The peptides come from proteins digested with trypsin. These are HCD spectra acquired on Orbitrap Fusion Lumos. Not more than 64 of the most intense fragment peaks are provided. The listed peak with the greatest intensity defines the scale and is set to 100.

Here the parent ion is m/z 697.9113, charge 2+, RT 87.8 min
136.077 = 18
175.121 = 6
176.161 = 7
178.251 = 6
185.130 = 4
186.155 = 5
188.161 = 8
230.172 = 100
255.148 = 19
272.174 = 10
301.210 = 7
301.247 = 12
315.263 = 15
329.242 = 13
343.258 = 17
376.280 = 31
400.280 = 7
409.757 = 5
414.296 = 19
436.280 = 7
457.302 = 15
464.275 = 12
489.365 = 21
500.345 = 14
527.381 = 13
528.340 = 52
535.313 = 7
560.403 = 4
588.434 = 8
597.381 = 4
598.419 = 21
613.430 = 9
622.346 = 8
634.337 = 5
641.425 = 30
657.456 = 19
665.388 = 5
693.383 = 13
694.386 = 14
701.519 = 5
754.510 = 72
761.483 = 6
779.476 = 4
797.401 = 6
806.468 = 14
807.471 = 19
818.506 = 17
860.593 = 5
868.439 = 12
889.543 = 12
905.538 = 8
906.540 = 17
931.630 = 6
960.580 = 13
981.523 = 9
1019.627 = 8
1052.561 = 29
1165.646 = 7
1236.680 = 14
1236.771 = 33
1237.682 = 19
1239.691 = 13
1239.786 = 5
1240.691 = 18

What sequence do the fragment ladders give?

From precursor m/z 697.9113 and charge 2+, the neutral mass comes to 1393.808 Da.

y-ion ladder, read starting at the C-terminus, from H2O plus a proton (19.018):
y1 175.121: +156.103 = R
y2 272.174: +97.053 = P
y? 634.337: +362.163 = an unresolved gap
y? 797.401: +163.064 = Y
y? 868.439: +71.038 = A
y? 981.523: +113.084 = L/I
y? 1052.561: +71.038 = A
Final y -> MH+: 342.25 = L/I with the terminal +229.16

From a start of one proton (1.007), the b ions read from the N-terminal end:
b1 343.258: +342.251 = L/I with the terminal +229.16
b2 414.296: +71.038 = A
b3 527.381: +113.085 = L/I
b4 598.419: +71.038 = A
b5 761.483: +163.064 = Y
b6 818.506: +57.023 = G
b7 889.543: +71.037 = A
b8 960.580: +71.037 = A
Step from the last b ion to MH+ less water: 416.22 = an unresolved gap

Across the two ladders, b 960.580 to the complement of y 272.174: 163.07 = Y

The peptide that matches is (tmt)-IALAYGAAYPR, with a calculated mass of 1393.792 Da. Telling L from I takes more than these masses.

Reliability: 99%
Identified fragments:
136.077	Y immonium
175.121	y1
230.172	intact tag
255.148	y2-NH3
272.174	y2
315.263	a1
343.258	b1
414.296	b2
527.381	b3
598.419	b4
634.337	y6
761.483	b5
797.401	y7
818.506	b6
868.439	y8
889.543	b7
960.580	b8
981.523	y9
1052.561	y10
Likely interfering peptide: (tmt)-VAGAIPPALK(tmt) [z=2] - y1 376.280, b2 400.280, b3 457.302, y2 489.365, b4 528.340, y3 560.403, b5 641.425, y4 657.456, y5 754.510